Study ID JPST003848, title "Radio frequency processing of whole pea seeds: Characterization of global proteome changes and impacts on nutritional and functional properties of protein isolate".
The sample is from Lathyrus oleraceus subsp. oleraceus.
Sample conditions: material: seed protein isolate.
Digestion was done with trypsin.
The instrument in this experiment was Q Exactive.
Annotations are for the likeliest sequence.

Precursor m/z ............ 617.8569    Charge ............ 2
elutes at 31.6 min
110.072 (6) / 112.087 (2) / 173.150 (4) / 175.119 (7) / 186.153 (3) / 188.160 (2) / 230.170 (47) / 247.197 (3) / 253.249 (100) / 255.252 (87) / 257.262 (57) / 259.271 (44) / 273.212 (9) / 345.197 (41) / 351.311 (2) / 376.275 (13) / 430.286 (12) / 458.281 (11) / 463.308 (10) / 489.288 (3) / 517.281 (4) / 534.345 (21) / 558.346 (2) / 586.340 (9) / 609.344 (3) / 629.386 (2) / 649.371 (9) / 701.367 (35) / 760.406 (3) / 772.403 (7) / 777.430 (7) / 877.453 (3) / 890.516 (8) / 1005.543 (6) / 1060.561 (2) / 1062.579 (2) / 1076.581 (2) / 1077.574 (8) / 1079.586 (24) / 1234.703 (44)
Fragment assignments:
- y(1), 376.275
- y(2), 463.308
- y(3), 534.345
- y(4), 649.371
- y(5), 777.430
- y(6), 890.516
- b(1), 345.197
- b(2), 458.281
- b(3), 586.340
- b(4), 701.367
- b(5), 772.403
- y(5)-NH3, 760.406
- a(2), 430.286
- a(3), 558.346
- prec-NH3 2+, 609.344
- prec, 1234.703
- intact tag, 230.170
Plausible peptides: {"(tmt)-DIQDASK(tmt)": "99%"}
Chemical formula: C47[13C]8H93N11[15N]2O18
Mass error: +1.8 ppm
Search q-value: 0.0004
Observed mass: 1233.699 Da